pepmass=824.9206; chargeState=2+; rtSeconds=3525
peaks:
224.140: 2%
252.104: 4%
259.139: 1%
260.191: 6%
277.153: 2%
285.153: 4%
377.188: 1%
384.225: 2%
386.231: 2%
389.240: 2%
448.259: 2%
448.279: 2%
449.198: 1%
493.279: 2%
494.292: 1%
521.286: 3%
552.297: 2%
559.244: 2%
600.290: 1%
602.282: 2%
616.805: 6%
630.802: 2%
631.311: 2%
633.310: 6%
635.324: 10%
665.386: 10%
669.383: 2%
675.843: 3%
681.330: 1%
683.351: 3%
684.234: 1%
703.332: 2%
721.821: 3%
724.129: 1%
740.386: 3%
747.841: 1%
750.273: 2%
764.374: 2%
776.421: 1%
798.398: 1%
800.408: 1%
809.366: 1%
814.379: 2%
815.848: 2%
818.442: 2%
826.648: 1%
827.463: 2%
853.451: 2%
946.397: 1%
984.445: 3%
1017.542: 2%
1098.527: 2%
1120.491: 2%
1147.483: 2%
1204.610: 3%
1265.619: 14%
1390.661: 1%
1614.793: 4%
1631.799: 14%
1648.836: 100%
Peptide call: NGLVHNYADLYELK
Confidence: 0.99
Competing matches: n/a
Modifications: none
Monoisotopic mass: 1647.8257 Da
Error: +0.6 ppm
Matched intensity: 60%
Organism: Flavobacterium johnsoniae
Neutral mass: 1647.827 Da
Residues whose order the peaks leave open: N1-L3, A8-D9, E12-K14
Annotated peaks: {"285.153": "b3+", "384.225": "b4+", "389.240": "y3+", "521.286": "b5+", "552.297": "y4+", "630.802": "b11++", "633.310": "y10++", "635.324": "b6+", "665.386": "y5+", "798.398": "b7+", "984.445": "b9+", "1265.619": "y10+", "1648.836": "parent+"}

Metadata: The sample is from Flavobacterium johnsoniae. Sample details: medium: CYE medium. Digestion enzyme: trypsin. Acquisition was done on timsTOF Pro.